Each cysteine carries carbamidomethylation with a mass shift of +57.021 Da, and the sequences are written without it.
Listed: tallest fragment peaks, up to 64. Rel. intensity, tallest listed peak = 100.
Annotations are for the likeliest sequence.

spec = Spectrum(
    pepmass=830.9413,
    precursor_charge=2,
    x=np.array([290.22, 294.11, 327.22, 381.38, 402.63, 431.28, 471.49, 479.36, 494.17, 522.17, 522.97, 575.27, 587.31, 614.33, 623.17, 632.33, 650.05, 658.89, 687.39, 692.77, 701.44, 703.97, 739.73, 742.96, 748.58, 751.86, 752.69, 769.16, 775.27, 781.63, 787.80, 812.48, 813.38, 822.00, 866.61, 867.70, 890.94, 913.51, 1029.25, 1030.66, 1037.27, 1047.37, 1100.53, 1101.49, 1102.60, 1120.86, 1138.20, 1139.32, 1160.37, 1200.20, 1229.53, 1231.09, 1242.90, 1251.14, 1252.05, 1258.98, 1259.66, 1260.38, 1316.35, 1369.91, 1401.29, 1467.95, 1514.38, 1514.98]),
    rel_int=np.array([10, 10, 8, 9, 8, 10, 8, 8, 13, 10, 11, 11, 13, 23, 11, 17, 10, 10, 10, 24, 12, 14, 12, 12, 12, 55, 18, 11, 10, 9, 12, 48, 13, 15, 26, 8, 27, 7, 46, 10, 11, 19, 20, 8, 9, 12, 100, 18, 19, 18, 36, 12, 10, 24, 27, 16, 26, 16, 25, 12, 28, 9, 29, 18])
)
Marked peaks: 614.33 (y6) | 632.33 (b6) | 658.89 (y12^2) | 701.44 (b13^2) | 751.86 (y13^2) | 822.00 (p-H2O^2) | 866.61 (y8) | 867.70 (y8 isotope) | 1029.25 (y9 or b9-H2O) | 1047.37 (b9) | 1100.53 (y10) | 1101.49 (y10 isotope) | 1160.37 (b10) | 1229.53 (y11) | 1259.66 (b11)
Ranking:
#1 SAWSEAYDHLVAAIK (high)
Molecular formula: C76H113N19O23 | Matched intensity: 30% | Bonds covered: 10 of 14 | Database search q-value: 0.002 | Protein match: Anaerobic nitrite reductase NSHB1 (NSHB1, O04986) | Taxon: Oryza sativa | Precursor neutral mass: 1659.868 Da | Residues the ladder does not order: S1-A2, D8-H9, I14-K15

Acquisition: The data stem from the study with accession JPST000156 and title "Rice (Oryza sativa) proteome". organism=Oryza sativa. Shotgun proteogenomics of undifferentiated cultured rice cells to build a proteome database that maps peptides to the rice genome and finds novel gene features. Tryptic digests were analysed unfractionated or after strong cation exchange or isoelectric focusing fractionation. Experimental condition: material: undifferentiated cultured cells; extract: tryptic digest; fraction: SCX fraction 5. The protease used was trypsin. Analysis was carried out on LTQ Orbitrap. MS2 resolution: low (0.5 m/z tolerance).